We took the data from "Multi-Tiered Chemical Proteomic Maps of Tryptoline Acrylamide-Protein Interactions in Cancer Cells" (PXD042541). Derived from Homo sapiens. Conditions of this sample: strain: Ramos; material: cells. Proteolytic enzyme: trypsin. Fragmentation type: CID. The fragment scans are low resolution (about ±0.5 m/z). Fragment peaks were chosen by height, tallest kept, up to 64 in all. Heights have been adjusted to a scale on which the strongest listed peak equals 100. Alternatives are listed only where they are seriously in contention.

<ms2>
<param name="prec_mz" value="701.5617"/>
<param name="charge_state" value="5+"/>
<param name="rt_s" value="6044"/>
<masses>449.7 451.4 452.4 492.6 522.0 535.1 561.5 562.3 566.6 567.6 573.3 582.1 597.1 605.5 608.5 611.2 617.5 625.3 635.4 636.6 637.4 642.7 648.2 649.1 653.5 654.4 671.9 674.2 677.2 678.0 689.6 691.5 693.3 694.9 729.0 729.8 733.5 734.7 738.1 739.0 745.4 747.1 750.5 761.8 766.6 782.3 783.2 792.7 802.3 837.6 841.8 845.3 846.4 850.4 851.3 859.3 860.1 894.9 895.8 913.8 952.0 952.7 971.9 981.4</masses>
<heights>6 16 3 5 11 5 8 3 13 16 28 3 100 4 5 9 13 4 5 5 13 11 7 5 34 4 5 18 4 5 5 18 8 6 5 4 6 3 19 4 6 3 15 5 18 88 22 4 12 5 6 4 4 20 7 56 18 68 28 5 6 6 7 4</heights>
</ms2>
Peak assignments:
m/z 782.3: y10++
m/z 859.3: b16++
m/z 738.1: b14++
m/z 451.4: y1
m/z 617.5: b12++
m/z 802.3: b15++ or b8-NH3
m/z 611.2: b6
m/z 452.4: y1 13C
Ranking:
- EHSSLGHADLDALQQNPQPLIFHMEMLK[TMTpro] (prob. 0.99)
Modifications: a TMTpro tag on K28 | Elemental formula: C148[13C]7H244N40[15N]2O46S2 | Theoretical neutral mass: 3502.7662 Da | Precursor error: +1.7 ppm | Matched intensity: 25% | Source protein: AH receptor-interacting protein (AIP, O00170) | Protein's organism: Homo sapiens | Precursor neutral mass: 3502.772 Da | Stretches of unproven order: E1-G6, H7-A12, L13-Q14, Q15-N16, P17-Q18, P19-L27